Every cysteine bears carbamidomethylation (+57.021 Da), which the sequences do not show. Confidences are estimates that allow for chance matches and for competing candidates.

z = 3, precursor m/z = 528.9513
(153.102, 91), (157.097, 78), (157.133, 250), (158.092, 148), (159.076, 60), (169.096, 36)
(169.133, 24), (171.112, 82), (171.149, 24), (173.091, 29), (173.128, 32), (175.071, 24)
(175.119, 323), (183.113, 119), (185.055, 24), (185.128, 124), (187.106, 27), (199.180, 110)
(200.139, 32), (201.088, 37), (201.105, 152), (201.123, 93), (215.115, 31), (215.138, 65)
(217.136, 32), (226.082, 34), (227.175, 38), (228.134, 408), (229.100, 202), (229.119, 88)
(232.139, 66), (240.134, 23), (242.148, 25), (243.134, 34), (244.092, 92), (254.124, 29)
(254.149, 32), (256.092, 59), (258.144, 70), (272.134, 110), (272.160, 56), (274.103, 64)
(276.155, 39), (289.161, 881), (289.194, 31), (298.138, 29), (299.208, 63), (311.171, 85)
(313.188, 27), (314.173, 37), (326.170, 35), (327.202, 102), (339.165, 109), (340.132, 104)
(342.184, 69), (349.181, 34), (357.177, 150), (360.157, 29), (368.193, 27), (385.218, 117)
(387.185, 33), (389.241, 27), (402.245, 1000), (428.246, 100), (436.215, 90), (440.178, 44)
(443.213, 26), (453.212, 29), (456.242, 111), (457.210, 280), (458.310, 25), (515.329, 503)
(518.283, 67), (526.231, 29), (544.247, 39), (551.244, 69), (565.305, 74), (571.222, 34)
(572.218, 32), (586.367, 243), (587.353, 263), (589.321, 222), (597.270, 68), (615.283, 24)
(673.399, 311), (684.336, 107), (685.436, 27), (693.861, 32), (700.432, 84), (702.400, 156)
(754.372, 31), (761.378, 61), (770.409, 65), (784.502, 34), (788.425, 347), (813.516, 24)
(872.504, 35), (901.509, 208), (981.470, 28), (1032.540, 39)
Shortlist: {"AGVVEPMLDSAILGGR": "99%"}
Modified residues: none | Monoisotopic mass: 1583.8341 Da | Precursor mass error: -1.3 ppm | Backbone bonds with an ion: 13 of 15 | From protein: Acyl-CoA dehydrogenase family protein (SPO0775, Q5LVC7) | Organism: Ruegeria pomeroyi | Neutral mass: 1583.832 Da
Fragment ions:
y1+ +R	175.12
y2+ +G	232.14
y3+ +G	289.16
y4+ +L	402.25
y5+ +I	515.33
y6+ +A	586.37
y7+ +S	673.40
y8+ +D	788.43
y9+ +L	901.51
y10+ +M	1032.54
y11++ +P	565.31
b3+ +AGV	228.13
b4+ +V	327.20
b5+ +E	456.24
b7+ +PM	684.34
y1-NH3+	158.09
y2-NH3+	215.12
y3-NH3+	272.13
y4-NH3+	385.22
y8-H2O+	770.41
b10-H2O+	981.47
a3+	200.14
a4+	299.21
a5+	428.25
GV internal	157.10
AI-CO internal	157.13
SA internal	159.08
LG internal	171.11
AI internal	185.13
IL-CO internal	199.18
PM-CO internal	201.11
VE-CO internal	201.12
IL internal	227.18
PM internal	229.10
VE internal	229.12
SAI-H2O internal	254.15
DSA-H2O internal	256.09
SAI internal	272.16
DSA internal	274.10
VEP internal	326.17
PML internal	342.18
MLD internal	360.16
LDSA internal	387.19
VEPM internal	457.21
PMLDSA internal	615.28

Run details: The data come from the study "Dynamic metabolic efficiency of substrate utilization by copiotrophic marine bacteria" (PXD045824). Species in the dataset: Alteromonas macleodii and Ruegeria pomeroyi DSS-3. Recorded for this sample: strain: DSS-3; material: cells; medium: acetate. The enzyme used for digestion was trypsin. Mass spectrometer used: Orbitrap Fusion.